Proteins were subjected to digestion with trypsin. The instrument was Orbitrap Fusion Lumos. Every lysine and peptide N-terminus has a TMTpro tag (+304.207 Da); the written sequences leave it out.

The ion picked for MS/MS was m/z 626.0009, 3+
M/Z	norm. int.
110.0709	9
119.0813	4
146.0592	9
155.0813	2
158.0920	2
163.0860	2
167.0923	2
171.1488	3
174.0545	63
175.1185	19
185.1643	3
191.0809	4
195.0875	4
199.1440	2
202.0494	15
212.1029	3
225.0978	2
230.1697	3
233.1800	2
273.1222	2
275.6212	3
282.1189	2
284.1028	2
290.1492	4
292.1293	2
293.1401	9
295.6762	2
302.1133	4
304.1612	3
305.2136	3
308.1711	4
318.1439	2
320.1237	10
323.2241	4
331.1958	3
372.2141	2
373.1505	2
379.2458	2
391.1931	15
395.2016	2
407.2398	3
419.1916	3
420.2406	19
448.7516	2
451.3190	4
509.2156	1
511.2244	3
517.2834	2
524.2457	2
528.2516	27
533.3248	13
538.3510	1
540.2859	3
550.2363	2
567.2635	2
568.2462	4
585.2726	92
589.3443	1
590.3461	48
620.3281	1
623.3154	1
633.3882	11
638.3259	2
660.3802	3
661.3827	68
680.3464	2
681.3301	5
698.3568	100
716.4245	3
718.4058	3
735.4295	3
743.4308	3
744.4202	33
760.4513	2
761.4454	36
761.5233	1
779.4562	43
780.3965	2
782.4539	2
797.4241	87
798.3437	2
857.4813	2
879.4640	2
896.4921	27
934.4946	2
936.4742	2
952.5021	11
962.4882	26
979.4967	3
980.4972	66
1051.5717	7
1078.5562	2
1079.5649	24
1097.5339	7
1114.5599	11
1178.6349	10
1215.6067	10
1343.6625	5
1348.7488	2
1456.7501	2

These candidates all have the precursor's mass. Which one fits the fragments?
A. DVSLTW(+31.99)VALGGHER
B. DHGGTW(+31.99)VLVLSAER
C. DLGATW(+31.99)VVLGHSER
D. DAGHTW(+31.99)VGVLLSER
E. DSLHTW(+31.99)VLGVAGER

C (DLGATW(+31.99)VVLGHSER). A count of matched b and y ions gives 4 for A, 4 for B, 22 for C, 6 for D and 4 for E.

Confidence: probable, 90%
What each peak is: {"y6": 698.3568, "y5": 585.2726, "y7": 797.4241, "b4": 661.3827, "b6": 980.4972, "b3": 590.3461, "b5-H2O": 744.4202, "y4": 528.2516, "y8": 896.4921, "b6-H2O": 962.4882, "b7": 1079.5649, "y1": 175.1185, "b1": 420.2406, "y3": 391.1931, "b2": 533.3248, "y9": 1114.5599, "a4": 633.3882, "a6": 952.5021, "int TW(+31.99)": 320.1237, "y10": 1215.6067, "b8": 1178.6349, "y5²⁺": 293.1401, "immonium H": 110.0709, "a7": 1051.5717, "y9-NH3": 1097.5339, "y6-NH3": 681.3301, "y12": 1343.6625, "int GH": 195.0875, "y5-NH3": 568.2462, "int TW(+31.99)-H2O": 302.1133, "int W(+31.99)V-CO": 290.1492, "int LGH": 308.1711, "y4-NH3": 511.2244, "int TW(+31.99)V": 419.1916, "y2": 304.1612, "int VLGH": 407.2398, "int VV-CO": 171.1488, "tag ion": 305.2136, "int W(+31.99)V": 318.1439, "int GHS": 282.1189, "y6-H2O": 680.3464, "int GH-CO": 167.0923, "int HS": 225.0978, "y13": 1456.7501, "y1-NH3": 158.0920, "b10": 1348.7488, "y5-H2O": 567.2635, "y7-NH3": 780.3965, "y8-NH3": 879.4640, "int VV": 199.1440, "int LGHS": 395.2016, "y8²⁺": 448.7516, "int TW(+31.99)-CO": 292.1293, "parent-NH3³⁺": 620.3281}